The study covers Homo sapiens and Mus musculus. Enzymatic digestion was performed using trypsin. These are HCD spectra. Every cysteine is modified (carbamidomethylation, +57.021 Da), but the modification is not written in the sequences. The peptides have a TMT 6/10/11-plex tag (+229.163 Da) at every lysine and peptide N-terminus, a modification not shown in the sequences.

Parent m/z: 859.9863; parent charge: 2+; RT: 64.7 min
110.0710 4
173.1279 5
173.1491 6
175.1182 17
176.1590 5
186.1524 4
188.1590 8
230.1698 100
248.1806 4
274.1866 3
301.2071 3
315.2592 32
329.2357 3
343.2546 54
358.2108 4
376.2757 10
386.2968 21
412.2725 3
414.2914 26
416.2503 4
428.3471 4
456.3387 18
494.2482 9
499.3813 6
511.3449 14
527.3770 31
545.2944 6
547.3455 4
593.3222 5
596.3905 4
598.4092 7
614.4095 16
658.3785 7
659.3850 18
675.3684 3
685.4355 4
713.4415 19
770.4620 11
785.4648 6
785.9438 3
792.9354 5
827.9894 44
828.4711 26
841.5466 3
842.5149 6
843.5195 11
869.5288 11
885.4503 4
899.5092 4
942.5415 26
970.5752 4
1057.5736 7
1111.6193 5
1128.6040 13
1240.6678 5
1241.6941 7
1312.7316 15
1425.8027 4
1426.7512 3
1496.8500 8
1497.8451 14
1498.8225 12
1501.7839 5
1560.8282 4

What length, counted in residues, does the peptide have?
Peptide length = 14 residues.

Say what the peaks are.
175.12 is y1; 274.19 is y2; 343.25 is b1; 414.29 is b2; 527.38 is b3; 598.41 is b4; 713.44 is b5; 770.46 is b6; 869.53 is b7; 970.58 is b8; 358.21 is y3-NH3; 942.54 is y9-CH4SO; 1128.60 is y11-CH4SO; 315.26 is a1; 386.30 is a2; 499.38 is a3; 827.99 is p-CH4SO^2+; 230.17 is whole tag

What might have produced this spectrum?
LALADGVTM[Oxidation]QVTVR
Assignment confidence: 99%
Alternatives: none